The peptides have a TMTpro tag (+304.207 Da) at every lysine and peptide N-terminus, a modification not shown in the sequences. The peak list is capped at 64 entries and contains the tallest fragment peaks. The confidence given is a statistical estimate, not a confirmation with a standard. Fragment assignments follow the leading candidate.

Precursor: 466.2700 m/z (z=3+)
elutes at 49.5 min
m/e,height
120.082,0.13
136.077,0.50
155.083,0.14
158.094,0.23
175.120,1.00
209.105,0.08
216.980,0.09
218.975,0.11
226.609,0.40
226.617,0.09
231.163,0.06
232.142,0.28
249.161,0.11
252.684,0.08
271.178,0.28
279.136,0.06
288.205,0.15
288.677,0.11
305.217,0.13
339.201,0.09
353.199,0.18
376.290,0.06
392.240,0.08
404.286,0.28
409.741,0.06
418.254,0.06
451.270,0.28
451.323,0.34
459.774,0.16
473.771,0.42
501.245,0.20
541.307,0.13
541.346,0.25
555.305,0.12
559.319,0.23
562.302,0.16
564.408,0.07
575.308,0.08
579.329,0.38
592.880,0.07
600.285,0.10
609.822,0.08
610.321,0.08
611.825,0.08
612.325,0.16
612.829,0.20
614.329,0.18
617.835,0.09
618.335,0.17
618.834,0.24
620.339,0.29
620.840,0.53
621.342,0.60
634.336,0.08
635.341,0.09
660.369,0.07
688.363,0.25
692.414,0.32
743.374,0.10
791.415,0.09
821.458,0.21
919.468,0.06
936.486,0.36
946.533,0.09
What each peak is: 175.12 -> y1+ | 288.21 -> y2+ | 451.27 -> y3+ | 579.33 -> y4+ | 692.41 -> y5+ | 821.46 -> y6+ | 936.49 -> y7+ | 231.16 -> b1++ | 288.68 -> b2++ | 353.20 -> b3++ | 409.74 -> b4++ | 946.53 -> b5+ | 473.77 -> b5++ | 555.31 -> b6++ | 158.09 -> y1-NH3+ | 271.18 -> y2-NH3+ | 562.30 -> y4-NH3+ | 559.32 -> b2-NH3+ | 688.36 -> b3-NH3+ | 136.08 -> imm(Y) | 305.22 -> whole tag
Call: RDELQYLR (99%)
Calculated mass: 1395.7795 Da
Precursor error: +6.2 ppm
Cleavages seen: 7 of 7
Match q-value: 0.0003
Residues the ladder does not order: none

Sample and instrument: The sample was taken from Mus musculus. Proteins were proteolysed with trypsin. Instrument and fragmentation method: Orbitrap Exploris 480, HCD.